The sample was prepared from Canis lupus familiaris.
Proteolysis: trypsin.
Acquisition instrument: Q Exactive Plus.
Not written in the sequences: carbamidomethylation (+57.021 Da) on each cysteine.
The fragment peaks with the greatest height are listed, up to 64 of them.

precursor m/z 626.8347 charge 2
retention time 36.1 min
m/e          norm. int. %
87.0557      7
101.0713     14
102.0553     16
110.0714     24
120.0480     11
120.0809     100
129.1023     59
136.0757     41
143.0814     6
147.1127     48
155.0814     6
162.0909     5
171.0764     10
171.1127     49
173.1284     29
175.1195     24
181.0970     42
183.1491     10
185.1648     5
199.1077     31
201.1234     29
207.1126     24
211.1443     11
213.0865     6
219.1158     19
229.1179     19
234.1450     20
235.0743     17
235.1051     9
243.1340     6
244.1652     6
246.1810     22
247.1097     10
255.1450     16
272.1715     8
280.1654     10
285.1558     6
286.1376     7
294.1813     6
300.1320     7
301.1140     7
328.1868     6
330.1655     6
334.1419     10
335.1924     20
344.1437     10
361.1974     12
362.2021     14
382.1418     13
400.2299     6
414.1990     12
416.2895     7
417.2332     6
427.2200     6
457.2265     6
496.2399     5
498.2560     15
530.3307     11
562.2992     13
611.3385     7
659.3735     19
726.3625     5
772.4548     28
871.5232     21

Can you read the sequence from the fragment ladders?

Precursor m/z = 626.8347, charge = 2+, neutral mass = 1251.655 Da.

From a start of water plus a proton (19.018), the y ions read from the C-terminal end:
y1 147.1127: +128.0949 = K
y2 246.1810: +99.0683 = V
y4 416.2895: +170.1085 = perhaps A + V, or G + L/I (order unknown)
y5 530.3307: +114.0412 = N
y6 659.3735: +129.0428 = E
y7 772.4548: +113.0813 = L/I
y8 871.5232: +99.0684 = V
End of the y ladder to MH+: 381.14 = unidentified residues

Stepping through the b ions from the N-terminus, beginning from a proton (1.007):
b2 235.1051: +234.0978 = perhaps A + Y, or F + S, or H + P (order unknown)
b3 382.1418: +147.0367 = M(+15.99)

Partial sequence: <gap 234.0978>M(+15.99)VLEN<gap 170.1085>VK. Leu and Ile weigh the same, so both are written L.

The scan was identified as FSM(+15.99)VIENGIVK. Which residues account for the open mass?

Gap 234.0978 -> FS (234.100)
Gap 170.1085 -> GI (170.106)
Its calculated mass is 1251.653 Da, and the precursor gives 1251.655.

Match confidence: confident, 99%
Fragment matches: 87.0557 [imm. N], 102.0553 [imm. E], 120.0809 [imm. F], 129.1023 [y1-H2O], 147.1127 [y1], 207.1126 [a2], 235.1051 [b2], 246.1810 [y2], 285.1558 [internal-NGI], 301.1140 [internal-ENG], 334.1419 [internal-SM(+15.99)V], 382.1418 [b3], 414.1990 [internal-IENG], 416.2895 [y4], 530.3307 [y5], 659.3735 [y6], 772.4548 [y7], 871.5232 [y8]